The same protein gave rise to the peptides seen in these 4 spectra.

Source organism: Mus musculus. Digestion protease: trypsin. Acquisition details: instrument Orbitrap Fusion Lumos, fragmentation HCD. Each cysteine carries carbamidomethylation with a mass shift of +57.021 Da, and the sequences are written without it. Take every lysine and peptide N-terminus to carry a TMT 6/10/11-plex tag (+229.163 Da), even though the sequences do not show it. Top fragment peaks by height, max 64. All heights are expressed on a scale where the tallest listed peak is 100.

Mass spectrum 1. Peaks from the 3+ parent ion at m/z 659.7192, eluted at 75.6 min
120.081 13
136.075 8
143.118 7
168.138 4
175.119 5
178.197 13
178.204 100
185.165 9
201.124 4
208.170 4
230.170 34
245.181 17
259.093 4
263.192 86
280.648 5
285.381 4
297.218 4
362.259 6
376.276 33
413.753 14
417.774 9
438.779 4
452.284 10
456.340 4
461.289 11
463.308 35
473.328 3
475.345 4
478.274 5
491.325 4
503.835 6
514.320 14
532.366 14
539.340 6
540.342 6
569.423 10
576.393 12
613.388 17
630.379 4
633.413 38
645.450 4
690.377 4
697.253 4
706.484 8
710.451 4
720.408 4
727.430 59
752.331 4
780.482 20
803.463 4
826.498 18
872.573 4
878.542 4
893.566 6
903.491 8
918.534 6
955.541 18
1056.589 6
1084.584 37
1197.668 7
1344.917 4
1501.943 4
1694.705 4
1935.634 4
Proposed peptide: GLGGVNVEELFGISK
Conf.: 99%
Fragment matches: 120.081 = imm(F) | 230.170 = cleaved tag | 376.276 = y1 | 463.308 = y2 | 514.320 = b4 | 576.393 = y3 | 613.388 = b5 | 633.413 = y4 | 727.430 = b6 | 780.482 = y5 | 826.498 = b7 | 893.566 = y6 | 955.541 = b8 | 1056.589 = a9 | 1084.584 = b9 | 1197.668 = b10

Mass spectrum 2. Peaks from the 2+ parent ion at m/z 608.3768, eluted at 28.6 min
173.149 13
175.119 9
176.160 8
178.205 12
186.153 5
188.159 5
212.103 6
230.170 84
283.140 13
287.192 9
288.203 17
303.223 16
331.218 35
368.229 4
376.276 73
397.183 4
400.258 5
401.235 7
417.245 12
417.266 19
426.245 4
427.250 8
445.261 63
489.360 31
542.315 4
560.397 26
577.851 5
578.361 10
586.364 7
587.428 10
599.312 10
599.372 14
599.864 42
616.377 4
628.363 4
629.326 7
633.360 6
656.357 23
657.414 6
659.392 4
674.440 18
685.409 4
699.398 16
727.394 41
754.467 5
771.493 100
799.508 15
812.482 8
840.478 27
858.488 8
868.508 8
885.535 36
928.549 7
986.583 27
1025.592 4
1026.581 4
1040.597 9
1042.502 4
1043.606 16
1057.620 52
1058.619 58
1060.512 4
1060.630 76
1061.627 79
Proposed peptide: TNPNAIK
Conf.: 99%
Fragment matches: 212.103 = int(NP) | 230.170 = cleaved tag | 283.140 = int(PNA) | 303.223 = a1 | 331.218 = b1 | 376.276 = y1 | 397.183 = int(NPNA) | 417.266 = a2 | 427.250 = b2-H2O | 445.261 = b2 | 489.360 = y2 | 542.315 = b3 | 560.397 = y3 | 599.372 = prec-H2O²⁺ | 599.864 = prec-NH3²⁺ | 628.363 = a4 | 656.357 = b4 | 657.414 = y4-NH3 | 674.440 = y4 | 699.398 = a5 | 727.394 = b5 | 754.467 = y5-NH3 | 771.493 = y5 | 812.482 = a6 | 840.478 = b6 | 868.508 = y6-NH3 | 885.535 = y6

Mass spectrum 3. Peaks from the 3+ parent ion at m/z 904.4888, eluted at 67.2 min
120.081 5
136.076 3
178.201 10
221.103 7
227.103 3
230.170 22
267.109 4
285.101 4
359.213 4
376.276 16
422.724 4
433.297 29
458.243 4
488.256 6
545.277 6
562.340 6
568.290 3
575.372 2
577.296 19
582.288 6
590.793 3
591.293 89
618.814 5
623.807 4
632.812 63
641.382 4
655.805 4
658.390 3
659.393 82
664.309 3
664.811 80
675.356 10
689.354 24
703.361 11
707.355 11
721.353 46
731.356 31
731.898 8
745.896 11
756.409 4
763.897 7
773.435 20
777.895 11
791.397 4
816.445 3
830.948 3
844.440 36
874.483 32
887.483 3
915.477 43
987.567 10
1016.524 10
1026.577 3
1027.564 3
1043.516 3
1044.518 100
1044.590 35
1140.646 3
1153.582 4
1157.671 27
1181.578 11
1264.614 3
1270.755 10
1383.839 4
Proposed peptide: EEGWLAEHM[+15.9949]LILGITNPEGK
Conf.: 99%
Fragment matches: 227.103 = int(PE) | 230.170 = cleaved tag | 267.109 = int(EH) | 285.101 = int(HM[+15.9949]) | 359.213 = b1 | 376.276 = y1 | 433.297 = y2 | 488.256 = b2 | 545.277 = b3 | 562.340 = y3 | 582.288 = b8-H2O²⁺ | 591.293 = b8²⁺ | 641.382 = y4-H2O | 655.805 = b9-H2O²⁺ | 659.393 = y4 | 664.811 = b9²⁺ | 703.361 = a4 | 721.353 = b10²⁺ | 731.356 = b4 | 756.409 = y5-NH3 | 773.435 = y5 | 777.895 = b11²⁺ | 816.445 = a5 | 844.440 = b5 | 874.483 = y6 | 887.483 = a6 | 915.477 = b6 | 987.567 = y7 | 1016.524 = a7 | 1026.577 = y8-H2O | 1027.564 = y8-NH3 | 1044.518 = b7 | 1044.590 = y8 | 1140.646 = y9-NH3 | 1153.582 = a8 | 1157.671 = y9 | 1181.578 = b8 | 1264.614 = b9-CH4SO | 1270.755 = y10 | 1383.839 = y11

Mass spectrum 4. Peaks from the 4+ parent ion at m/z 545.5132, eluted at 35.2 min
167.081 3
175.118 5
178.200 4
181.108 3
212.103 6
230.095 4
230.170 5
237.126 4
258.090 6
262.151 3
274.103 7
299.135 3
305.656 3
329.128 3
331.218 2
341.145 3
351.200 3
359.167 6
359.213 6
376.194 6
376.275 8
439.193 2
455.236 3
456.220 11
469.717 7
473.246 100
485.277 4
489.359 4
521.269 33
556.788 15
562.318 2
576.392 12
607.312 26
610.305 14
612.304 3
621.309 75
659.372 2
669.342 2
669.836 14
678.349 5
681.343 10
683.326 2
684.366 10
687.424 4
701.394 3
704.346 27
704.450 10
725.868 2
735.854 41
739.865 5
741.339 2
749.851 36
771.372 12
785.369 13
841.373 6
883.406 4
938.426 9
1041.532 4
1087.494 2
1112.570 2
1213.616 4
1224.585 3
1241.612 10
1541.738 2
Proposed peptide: EWRPQDAEPCAHPNSR
Conf.: 99%
Fragment matches: 175.118 = y1 | 212.103 = int(PN) | 230.095 = int(PC-CO) | 230.170 = cleaved tag | 237.126 = y4²⁺ | 258.090 = int(PC) | 262.151 = y2 | 299.135 = int(PNS) | 305.656 = y5²⁺ | 329.128 = int(PCA) | 331.218 = a1 | 341.145 = int(PQD) | 351.200 = b3²⁺ | 359.167 = y3-NH3 | 359.213 = b1 | 376.194 = y3 | 455.236 = y4-H2O | 456.220 = y4-NH3 | 469.717 = y8²⁺ | 473.246 = y4 | 521.269 = b6²⁺ | 556.788 = b7²⁺ | 610.305 = y5 | 612.304 = b8-H2O²⁺ | 621.309 = b8²⁺ | 669.836 = b9²⁺ | 681.343 = y6 | 684.366 = b3-NH3 | 701.394 = b3 | 741.339 = b10-NH3²⁺ | 749.851 = b10²⁺ | 785.369 = b11²⁺ | 841.373 = y7 | 938.426 = y8 | 1041.532 = b6 | 1112.570 = b7 | 1213.616 = a8 | 1224.585 = b8-NH3 | 1241.612 = b8

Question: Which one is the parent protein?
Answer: Phosphoenolpyruvate carboxykinase, cytosolic [GTP] (Pck1, Q9Z2V4).

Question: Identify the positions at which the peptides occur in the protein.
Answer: EEGWLAEHMLILGITNPEGK (257-276), TNPNAIK (343-349), EWRPQDAEPCAHPNSR (390-405), GLGGVNVEELFGISK (568-582).

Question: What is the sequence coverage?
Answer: 9% of the sequence (58 out of 622 residues).